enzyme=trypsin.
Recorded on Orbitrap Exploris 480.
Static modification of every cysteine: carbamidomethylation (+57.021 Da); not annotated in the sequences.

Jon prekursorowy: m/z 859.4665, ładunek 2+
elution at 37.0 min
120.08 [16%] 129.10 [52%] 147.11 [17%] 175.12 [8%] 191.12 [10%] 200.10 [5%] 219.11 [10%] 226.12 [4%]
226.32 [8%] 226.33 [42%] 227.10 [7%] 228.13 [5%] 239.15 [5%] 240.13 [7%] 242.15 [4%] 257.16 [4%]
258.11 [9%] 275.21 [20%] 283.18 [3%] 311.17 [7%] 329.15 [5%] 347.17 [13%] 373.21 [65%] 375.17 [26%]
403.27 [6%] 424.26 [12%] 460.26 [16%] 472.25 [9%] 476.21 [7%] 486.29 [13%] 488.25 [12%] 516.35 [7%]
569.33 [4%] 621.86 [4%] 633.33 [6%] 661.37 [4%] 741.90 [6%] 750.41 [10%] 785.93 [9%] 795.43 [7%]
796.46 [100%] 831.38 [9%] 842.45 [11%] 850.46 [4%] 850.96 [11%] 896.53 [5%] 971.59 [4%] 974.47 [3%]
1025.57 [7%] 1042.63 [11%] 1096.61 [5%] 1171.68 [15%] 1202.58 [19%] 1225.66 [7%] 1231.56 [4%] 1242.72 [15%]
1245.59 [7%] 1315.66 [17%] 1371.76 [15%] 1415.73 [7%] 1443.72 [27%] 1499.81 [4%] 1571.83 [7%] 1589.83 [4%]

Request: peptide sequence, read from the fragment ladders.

Taking the precursor at m/z 859.4665 with its charge of 2+, we get a neutral mass of 1716.918 Da.

Starting from water plus a proton (19.018), the y series reads from the C-terminus:
y1 147.11: +128.09 = K
y2 275.21: +128.10 = K
y3 403.27: +128.06 = Q
y4 516.35: +113.08 = L/I
y? 971.59: +455.24 = an unresolved gap
y? 1042.63: +71.04 = A
y? 1171.68: +129.05 = E
y? 1242.72: +71.04 = A
y? 1371.76: +129.04 = E
y? 1499.81: +128.05 = Q
Between the last y ion and the whole peptide (MH+): 218.12 = a gap (could be A + F, in either order)

b series, N-terminal end first, starting from the mass of a proton (1.007):
b2 219.11: +218.10 = a gap (could be A + F, in either order)
b3 347.17: +128.06 = Q
b4 476.21: +129.04 = E
b? 974.47: +498.26 = an unresolved gap
b? 1202.58: +228.11 = a gap (could be D + L/I, or E + V, or M + P, in either order)
b? 1315.66: +113.08 = L/I
b? 1443.72: +128.06 = Q
Gap between the last b ion and the whole peptide (MH+, less water): 256.20 = a mass that would fit K + K

Across the two ladders, b 974.47 to the complement of y 971.59: 227.13 = a gap (could be A + R, or L/I + N, or Q + V, in either order)

From these steps alone: [218.10 Da]QEAEA[227.13 Da][228.11 Da]LQKK. Leu and Ile weigh the same, so both are written L.

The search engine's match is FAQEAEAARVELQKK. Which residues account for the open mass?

- FA: calculated 218.106, observed 218.10
- AR: calculated 227.138, observed 227.13
- VE: calculated 228.111, observed 228.11
Its calculated mass is 1716.916 Da, and the precursor gives 1716.918.

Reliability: 0.99
Assignments:
* 147.11 = y1
* 275.21 = y2
* 403.27 = y3
* 516.35 = y4
* 971.59 = y8
* 1042.63 = y9
* 1171.68 = y10
* 1242.72 = y11
* 621.86 = y11++
* 1371.76 = y12
* 1499.81 = y13
* 750.41 = y13++
* 785.93 = y14++
* 219.11 = b2
* 347.17 = b3
* 476.21 = b4
* 974.47 = b9
* 1202.58 = b11
* 1315.66 = b12
* 1443.72 = b13
* 129.10 = y1-H2O
* 741.90 = y13-NH3++
* 191.12 = a2
* 1415.73 = a13
* 850.46 = parent-H2O++
* 329.15 = int AQE
* 120.08 = imm(F)